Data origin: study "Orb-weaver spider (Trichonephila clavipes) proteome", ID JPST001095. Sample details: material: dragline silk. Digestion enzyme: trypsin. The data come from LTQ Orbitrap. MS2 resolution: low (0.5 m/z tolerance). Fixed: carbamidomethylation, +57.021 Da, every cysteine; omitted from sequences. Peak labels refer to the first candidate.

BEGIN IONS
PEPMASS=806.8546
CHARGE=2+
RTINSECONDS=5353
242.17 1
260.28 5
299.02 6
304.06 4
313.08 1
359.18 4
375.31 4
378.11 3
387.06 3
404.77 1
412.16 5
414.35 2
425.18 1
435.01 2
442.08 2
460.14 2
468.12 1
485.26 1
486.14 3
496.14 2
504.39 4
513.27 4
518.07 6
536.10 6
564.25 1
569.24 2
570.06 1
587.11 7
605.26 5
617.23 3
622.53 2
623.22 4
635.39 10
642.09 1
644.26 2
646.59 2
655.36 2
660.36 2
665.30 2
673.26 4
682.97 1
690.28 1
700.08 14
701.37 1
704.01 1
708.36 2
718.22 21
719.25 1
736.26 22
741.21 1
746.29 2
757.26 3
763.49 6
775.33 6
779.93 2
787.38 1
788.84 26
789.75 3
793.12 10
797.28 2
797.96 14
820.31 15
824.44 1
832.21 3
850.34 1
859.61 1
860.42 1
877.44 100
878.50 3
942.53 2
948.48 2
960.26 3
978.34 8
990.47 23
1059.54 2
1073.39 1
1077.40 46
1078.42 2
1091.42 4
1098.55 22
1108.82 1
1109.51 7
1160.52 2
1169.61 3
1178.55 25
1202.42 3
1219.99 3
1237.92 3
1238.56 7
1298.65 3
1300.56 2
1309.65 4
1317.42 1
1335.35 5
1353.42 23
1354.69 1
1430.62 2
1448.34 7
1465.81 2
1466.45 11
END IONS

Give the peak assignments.
m/z 877.44: y8+
m/z 1077.40: y10+
m/z 1178.55: y11+
m/z 1353.42: b13+
m/z 990.47: y9+
m/z 736.26: b7+
m/z 718.22: b7-H2O+
m/z 820.31: y7+
m/z 797.96: parent-H2O++
m/z 1466.45: b14+
m/z 635.39: y5+
m/z 793.12: b8+
m/z 978.34: b10+
m/z 1109.51: b11+
m/z 1238.56: b12+
m/z 775.33: b8-H2O+
m/z 763.49: y6+
m/z 536.10: b5+
m/z 518.07: b5-H2O+
m/z 1335.35: b13-H2O+
m/z 605.26: b6-H2O+
m/z 260.28: y2+
m/z 623.22: b6+
m/z 504.39: y4+
m/z 375.31: y3+
m/z 1309.65: y12+
m/z 304.06: b3+
m/z 1091.42: b11-H2O+
m/z 617.23: y5-H2O+
m/z 960.26: b10-H2O+
m/z 486.14: y4-H2O+
m/z 832.21: b9-H2O+
m/z 878.50: y8+ 13C
m/z 1059.54: y10-H2O+
m/z 708.36: a7+
m/z 655.36: y12++
m/z 1078.42: y10+ 13C
m/z 719.25: b7-H2O+ 13C

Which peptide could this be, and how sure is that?
MGDMTSLGGQMEDLK (99%)

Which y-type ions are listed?
y2, y3, y4, y5, y6, y7, y8, y9, y10, y11 and y12.

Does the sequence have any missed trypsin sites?
It has none.

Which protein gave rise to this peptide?
Spider silk-constituting element SpiCE-NMa1 (SpiCE-NMa1, A0A8X6WFD3), residues 126 to 140.

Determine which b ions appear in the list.
b3, b5, b6, b7, b8, b10, b11, b12, b13 and b14.